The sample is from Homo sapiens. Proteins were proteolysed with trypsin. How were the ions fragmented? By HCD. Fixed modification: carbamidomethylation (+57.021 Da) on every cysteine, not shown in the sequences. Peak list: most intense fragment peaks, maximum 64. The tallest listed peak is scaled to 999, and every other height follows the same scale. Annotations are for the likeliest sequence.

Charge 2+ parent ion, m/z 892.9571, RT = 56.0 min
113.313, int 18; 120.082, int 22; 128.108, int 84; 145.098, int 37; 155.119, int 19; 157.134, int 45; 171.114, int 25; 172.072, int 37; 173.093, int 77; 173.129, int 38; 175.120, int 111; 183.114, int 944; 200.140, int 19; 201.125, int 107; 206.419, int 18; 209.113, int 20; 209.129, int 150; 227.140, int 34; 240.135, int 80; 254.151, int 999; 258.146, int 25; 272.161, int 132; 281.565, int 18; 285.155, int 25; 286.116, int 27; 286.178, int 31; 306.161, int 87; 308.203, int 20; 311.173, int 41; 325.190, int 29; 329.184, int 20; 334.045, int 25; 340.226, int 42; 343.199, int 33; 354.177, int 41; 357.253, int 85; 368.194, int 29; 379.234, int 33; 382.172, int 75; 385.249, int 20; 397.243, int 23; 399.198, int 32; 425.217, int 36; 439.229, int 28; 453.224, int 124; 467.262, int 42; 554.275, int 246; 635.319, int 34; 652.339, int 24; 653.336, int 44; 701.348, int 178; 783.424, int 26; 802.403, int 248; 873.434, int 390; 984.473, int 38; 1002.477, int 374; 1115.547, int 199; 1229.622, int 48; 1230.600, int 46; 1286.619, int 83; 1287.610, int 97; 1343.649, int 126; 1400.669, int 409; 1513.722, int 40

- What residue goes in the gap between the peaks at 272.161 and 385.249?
  A residue mass of 113.084, that of leucine or isoleucine (L/I), matches the observed gap of 113.088.

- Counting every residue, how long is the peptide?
  17 amino acid residues.

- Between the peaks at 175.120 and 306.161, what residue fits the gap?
  The step is 131.041; methionine (M) has residue mass 131.040 and matches it.

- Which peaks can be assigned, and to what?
  254.151 [b3-18]; 183.114 [b2-18]; 1400.669 [y13]; 873.434 [y7]; 1002.477 [y8]; 802.403 [y6]; 554.275 [y4]; 1115.547 [y9]; 701.348 [y5]; 272.161 [b3]; 1343.649 [y12]; 453.224 [y3]; 175.120 [y1]; 201.125 [b2]; 306.161 [y2]; 357.253 [a4]; 1286.619 [y11]; 173.093 [internal TA]; 1229.622 [y10]; 653.336 [b8-17]; 1513.722 [y14]; 173.129 [a2]; 984.473 [y8-18]; 172.072 [internal GN]; 145.098 [internal TA-28]; 343.199 [internal TALG]; 286.178 [internal TAL]; 286.116 [internal GGGN]; 783.424 [b9]; 171.114 [internal LG]; 285.155 [internal GNL]; 652.339 [b8-18]; 120.082 [imm F]; 385.249 [b4]

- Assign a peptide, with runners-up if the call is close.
  VTALGGGNLEATFTFMR (almost certain)

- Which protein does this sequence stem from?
  Odorant-binding protein 2a (OBP2A, Q9NY56), residues 54 to 70.

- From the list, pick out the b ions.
  b2, b3, b4 and b9.